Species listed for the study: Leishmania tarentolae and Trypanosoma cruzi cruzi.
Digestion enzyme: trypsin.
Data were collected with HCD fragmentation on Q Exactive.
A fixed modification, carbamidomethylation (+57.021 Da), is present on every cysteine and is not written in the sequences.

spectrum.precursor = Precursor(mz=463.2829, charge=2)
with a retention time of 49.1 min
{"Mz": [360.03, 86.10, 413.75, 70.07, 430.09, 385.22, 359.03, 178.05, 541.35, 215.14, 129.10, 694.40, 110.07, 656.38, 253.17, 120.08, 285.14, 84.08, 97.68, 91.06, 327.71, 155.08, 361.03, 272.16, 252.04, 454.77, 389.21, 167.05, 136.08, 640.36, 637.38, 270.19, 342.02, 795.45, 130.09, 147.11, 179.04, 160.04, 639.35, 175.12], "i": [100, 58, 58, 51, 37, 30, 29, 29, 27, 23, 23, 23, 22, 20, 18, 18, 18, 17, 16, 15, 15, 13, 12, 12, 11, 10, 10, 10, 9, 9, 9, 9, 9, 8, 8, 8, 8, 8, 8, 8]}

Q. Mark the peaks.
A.
215.14  y2
272.16  y3
541.35  y5
656.38  y6
270.19  b2
385.22  b3
327.71  b5(2+)
639.35  y6-NH3
795.45  y7-NH3
253.17  b2-NH3
637.38  b5-NH3
694.40  b6-NH3
454.77  parent-NH3(2+)
70.07  Imm-P
86.10  Imm-L/I

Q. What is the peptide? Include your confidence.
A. IRDLRGPV
Posterior probability: 95%
Lower-ranked matches: none in contention

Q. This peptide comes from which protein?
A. Fungal lipase-type domain-containing protein (LtaPh_3521900, A0A640KYU5, Leishmania tarentolae), residues 539 to 546.

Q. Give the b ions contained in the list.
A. b2, b3 and b5.

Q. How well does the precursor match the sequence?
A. By calculation the m/z is 463.2825, which means an error of +0.8 ppm.

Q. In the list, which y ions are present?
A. y2, y3, y5 and y6.